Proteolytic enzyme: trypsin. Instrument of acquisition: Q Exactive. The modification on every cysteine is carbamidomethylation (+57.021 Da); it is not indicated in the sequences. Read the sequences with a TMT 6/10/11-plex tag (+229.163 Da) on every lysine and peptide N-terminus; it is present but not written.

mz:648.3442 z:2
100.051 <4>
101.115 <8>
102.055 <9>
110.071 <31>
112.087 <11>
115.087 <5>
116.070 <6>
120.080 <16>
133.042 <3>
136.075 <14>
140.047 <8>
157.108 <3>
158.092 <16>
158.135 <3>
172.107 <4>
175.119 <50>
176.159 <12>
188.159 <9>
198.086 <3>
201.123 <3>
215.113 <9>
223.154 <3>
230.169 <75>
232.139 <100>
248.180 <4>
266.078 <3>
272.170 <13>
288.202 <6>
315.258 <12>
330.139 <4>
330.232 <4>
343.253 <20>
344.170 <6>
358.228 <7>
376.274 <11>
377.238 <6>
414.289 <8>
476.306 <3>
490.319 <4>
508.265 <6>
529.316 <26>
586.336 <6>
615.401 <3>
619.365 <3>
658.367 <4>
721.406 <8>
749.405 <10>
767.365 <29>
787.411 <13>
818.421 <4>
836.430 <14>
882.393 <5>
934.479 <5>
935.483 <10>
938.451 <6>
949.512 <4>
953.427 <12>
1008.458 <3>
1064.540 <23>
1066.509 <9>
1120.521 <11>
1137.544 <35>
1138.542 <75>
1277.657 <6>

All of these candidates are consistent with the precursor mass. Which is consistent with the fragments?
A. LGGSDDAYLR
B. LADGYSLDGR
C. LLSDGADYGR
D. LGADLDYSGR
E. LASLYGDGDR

It's B: LADGYSLDGR. Compare the matched b and y ions: 4 for A, 13 for B, 5 for C, 6 for D and 6 for E.

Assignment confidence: 99%
Fragment annotation: Imm-R-17 = 112.087, Imm-Y = 136.075, y1-18 = 157.108, y1-17 = 158.092, y1 = 175.119, internal-SL = 201.123, y2-17 = 215.113, tag ion = 230.169, y2 = 232.139, a1 = 315.258, y3-17 = 330.139, b1 = 343.253, b2 = 414.289, b3 = 529.316, b4 = 586.336, a5 = 721.406, b5 = 749.405, y7 = 767.365, b6-18 = 818.421, b6 = 836.430, y8 = 882.393, b7 = 949.512, y9 = 953.427, b8 = 1064.540